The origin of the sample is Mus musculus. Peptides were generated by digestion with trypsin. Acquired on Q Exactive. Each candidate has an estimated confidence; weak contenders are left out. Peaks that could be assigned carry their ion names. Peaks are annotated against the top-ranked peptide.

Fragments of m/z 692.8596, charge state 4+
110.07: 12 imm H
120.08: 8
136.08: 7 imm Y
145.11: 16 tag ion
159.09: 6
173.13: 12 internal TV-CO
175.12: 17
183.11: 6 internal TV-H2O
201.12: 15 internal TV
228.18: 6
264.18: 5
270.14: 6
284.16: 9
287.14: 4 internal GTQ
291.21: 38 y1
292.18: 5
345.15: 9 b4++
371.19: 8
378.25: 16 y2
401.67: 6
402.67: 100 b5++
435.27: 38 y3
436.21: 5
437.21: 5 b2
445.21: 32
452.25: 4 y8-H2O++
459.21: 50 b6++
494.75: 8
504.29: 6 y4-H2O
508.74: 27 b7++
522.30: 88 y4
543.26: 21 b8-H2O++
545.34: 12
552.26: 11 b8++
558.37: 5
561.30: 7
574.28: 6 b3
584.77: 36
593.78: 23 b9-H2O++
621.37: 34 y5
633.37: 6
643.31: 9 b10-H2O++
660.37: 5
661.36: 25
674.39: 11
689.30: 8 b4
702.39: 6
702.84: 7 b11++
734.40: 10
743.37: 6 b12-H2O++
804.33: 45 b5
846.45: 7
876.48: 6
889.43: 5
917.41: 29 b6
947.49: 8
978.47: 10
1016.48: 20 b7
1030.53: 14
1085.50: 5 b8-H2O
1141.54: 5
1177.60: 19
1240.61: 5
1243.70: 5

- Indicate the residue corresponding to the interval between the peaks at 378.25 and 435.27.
  The residue mass of glycine (G) is 57.02, which matches the gap of 57.02.

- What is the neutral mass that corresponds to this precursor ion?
  It comes to 2767.409 Da, via (m/z − 1.00728) × 4.

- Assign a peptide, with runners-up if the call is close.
    (+144.10)-YEHDDIVSTVTVLSSGTQAVSGSK(+144.10) (0.99)

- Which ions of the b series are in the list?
  b2, b3, b4, b5, b6, b7, b8 and b11.

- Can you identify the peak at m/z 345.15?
  m/z 345.15, ion b4++, the first 4 residues (YEHD), charge 2+.

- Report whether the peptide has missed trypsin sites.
  None present.

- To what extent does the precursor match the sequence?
  With a calculated m/z of 692.8603, the error comes to -1.0 ppm.